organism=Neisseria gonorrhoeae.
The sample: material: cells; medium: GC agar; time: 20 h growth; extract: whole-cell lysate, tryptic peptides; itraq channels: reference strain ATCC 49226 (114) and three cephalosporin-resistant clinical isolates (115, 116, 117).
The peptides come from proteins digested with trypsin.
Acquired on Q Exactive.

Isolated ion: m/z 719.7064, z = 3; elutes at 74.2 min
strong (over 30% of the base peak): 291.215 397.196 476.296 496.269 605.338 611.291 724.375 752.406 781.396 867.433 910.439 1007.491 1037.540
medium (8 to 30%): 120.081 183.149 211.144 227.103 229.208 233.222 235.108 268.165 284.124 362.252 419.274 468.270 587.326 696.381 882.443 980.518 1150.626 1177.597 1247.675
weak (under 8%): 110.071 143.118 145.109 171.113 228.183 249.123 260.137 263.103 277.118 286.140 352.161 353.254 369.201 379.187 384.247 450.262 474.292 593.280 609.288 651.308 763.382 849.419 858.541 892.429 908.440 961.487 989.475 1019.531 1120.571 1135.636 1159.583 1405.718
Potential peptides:
#1 (itraq4)-DHVDLGEPLGLDFEGGAK(itraq4) (prob. 0.99)
Modifications: an iTRAQ 4-plex tag on the N-terminus and an iTRAQ 4-plex tag on K18
Elemental formula: C90[13C]6H149N23[15N]2O31
Theoretical neutral mass: 2156.0993 Da
Backbone bonds with an ion: 17 of 17
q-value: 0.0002
Protein's organism: Neisseria gonorrhoeae
Order taken from the database: none
Assigned peaks:
110.071 → imm. H
120.081 → imm. F
143.118 → internal-LG-CO
145.109 → intact tag
171.113 → internal-LG
183.149 → internal-PL-CO
211.144 → internal-PL
227.103 → internal-EP
235.108 → internal-DF-CO
249.123 → internal-FE-CO
260.137 → b1
263.103 → internal-DF
268.165 → internal-PLG
277.118 → internal-FE
284.124 → internal-GEP
286.140 → internal-DLG
291.215 → y1
352.161 → internal-HVD
362.252 → y2
369.201 → a2
379.187 → b2-H2O
397.196 → b2
419.274 → y3
468.270 → a3
476.296 → y4
496.269 → b3
587.326 → y5-H2O
593.280 → b4-H2O
605.338 → y5
611.291 → b4
696.381 → a5
724.375 → b5
752.406 → y6
763.382 → b6-H2O
781.396 → b6
849.419 → y7-H2O
867.433 → y7
882.443 → a7
892.429 → b7-H2O
910.439 → b7
980.518 → y8
989.475 → b8-H2O
1007.491 → b8
1019.531 → y9-H2O
1037.540 → y9
1120.571 → b9
1150.626 → y10
1159.583 → b10-H2O
1177.597 → b10
1247.675 → y11
1405.718 → b12